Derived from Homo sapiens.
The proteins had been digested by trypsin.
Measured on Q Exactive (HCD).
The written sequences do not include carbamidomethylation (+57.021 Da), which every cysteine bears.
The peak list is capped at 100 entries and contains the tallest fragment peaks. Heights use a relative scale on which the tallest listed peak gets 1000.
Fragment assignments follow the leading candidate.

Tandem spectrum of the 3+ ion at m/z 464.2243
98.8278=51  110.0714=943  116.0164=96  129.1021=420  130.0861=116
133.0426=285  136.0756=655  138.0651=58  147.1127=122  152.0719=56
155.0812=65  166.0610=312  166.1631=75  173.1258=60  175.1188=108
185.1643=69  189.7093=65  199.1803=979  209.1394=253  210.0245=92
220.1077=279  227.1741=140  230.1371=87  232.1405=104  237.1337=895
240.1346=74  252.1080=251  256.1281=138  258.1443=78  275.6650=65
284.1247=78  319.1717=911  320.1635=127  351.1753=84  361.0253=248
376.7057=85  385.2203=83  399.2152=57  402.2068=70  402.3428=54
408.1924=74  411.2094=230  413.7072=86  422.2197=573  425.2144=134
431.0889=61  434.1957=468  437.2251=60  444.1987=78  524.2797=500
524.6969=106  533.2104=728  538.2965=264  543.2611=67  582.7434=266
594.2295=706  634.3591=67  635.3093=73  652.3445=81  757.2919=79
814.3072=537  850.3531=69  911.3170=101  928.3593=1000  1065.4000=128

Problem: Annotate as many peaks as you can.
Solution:
- 319.1717: y3
- 434.1957: y4
- 594.2295: y5
- 757.2919: y6
- 814.3072: y7
- 928.3593: y8
- 1065.4000: y9
- 533.2104: y9 2+
- 582.7434: y10 2+
- 227.1741: b2
- 634.3591: b6
- 399.2152: b7 2+
- 911.3170: y8-NH3
- 524.6969: y9-NH3 2+
- 199.1803: a2
- 209.1394: VH-CO internal
- 237.1337: VH internal
- 252.1080: HN internal
- 351.1753: VHN internal
- 110.0714: immonium H
- 133.0426: immonium C(cam)
- 136.0756: immonium Y

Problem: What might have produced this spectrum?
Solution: LIVHNGYCDGRS (prob. 0.99)

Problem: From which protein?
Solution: Retinol-binding protein 4 (RBP4, P02753), residues 185 to 196.